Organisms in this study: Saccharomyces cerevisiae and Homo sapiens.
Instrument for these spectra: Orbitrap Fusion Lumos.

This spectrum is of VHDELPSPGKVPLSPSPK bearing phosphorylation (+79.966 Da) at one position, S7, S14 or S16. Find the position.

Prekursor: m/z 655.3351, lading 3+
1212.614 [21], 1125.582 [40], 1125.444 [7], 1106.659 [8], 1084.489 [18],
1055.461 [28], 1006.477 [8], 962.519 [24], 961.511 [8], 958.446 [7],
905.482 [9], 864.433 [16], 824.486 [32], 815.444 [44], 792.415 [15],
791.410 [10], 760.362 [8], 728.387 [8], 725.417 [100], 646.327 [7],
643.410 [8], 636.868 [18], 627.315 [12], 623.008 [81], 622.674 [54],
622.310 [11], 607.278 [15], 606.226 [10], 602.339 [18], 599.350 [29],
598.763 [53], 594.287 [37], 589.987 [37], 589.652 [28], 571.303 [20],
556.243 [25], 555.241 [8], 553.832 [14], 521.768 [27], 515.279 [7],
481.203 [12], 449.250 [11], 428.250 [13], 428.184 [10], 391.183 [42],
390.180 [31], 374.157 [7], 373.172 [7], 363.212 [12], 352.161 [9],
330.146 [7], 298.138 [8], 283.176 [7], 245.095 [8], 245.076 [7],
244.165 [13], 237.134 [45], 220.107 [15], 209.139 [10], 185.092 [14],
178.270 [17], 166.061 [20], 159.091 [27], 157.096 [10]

With the modification on S7 there is a fit to y11²⁺ at 553.832, y7 at 725.417 and y8 at 824.486; with it on S14 there is not. Compatible with y11²⁺ at 553.832, y7 at 725.417 and y8 at 824.486: S7. Not compatible: S16. S7 bears the modification, and the peptide is VHDELPS[+79.9663]PGKVPLSPSPK.

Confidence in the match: confident, 99%
Labelled peaks: {"157.096": "y3-H2O²⁺", "209.139": "a2", "237.134": "b2", "244.165": "y2", "283.176": "internal-PGK", "352.161": "b3", "363.212": "y7²⁺", "428.250": "y4", "481.203": "b4", "515.279": "y5", "521.768": "b10-H3PO4²⁺", "553.832": "y11²⁺", "571.303": "b11-H3PO4²⁺", "594.287": "b5", "622.310": "y17³⁺", "622.674": "precursor-H3PO4³⁺", "623.008": "precursor-H3PO4³⁺ iso1", "636.868": "y13-H3PO4²⁺", "725.417": "y7", "760.362": "b7-H3PO4", "815.444": "y16-H3PO4²⁺", "824.486": "y8", "864.433": "y16²⁺", "1106.659": "y11"}